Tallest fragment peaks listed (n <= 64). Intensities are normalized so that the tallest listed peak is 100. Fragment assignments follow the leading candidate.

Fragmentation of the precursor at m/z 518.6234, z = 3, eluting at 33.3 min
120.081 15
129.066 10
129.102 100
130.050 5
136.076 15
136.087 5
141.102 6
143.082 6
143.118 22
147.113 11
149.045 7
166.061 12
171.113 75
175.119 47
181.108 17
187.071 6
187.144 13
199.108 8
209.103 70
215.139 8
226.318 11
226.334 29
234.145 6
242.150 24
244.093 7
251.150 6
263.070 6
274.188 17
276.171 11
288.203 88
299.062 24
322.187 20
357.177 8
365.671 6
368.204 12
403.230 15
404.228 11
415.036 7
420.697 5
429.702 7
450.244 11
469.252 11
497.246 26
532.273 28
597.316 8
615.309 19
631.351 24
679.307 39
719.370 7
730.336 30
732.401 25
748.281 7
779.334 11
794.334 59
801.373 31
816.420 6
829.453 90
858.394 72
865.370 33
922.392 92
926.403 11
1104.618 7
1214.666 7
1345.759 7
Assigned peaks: 120.081 = imm. F; 175.119 = y1; 181.108 = a2; 209.103 = b2; 322.187 = b3; 404.228 = int. QFK; 450.244 = b4; 597.316 = b5; 631.351 = y5; 732.401 = y6; 829.453 = y7; 1104.618 = y9; 1214.666 = y10-H2O; 1345.759 = y11
Call: AHIQFKPTLSQQR
Posterior probability: 99%
Elemental formula: C69H112N22O19
Share of listed intensity explained: 25%
Bond coverage: 8 of 12
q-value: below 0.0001
Protein's organism: Rattus norvegicus
Neutral mass: 1552.848 Da
Residues whose order the peaks leave open: A1-H2, L9-Q12
Probably co-isolated: LGADM[Oxidation]EDLR [z=2] - 171.113 = b2; 242.150 = b3; 288.203 = y2; 357.177 = b4; 403.230 = y3; 532.273 = y4; 679.307 = y5; 748.281 = b7; 794.334 = y6; 865.370 = y7; 922.392 = y8

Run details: The sample was taken from Rattus norvegicus. Enzyme: trypsin. MS/MS acquired on Orbitrap Exploris 480.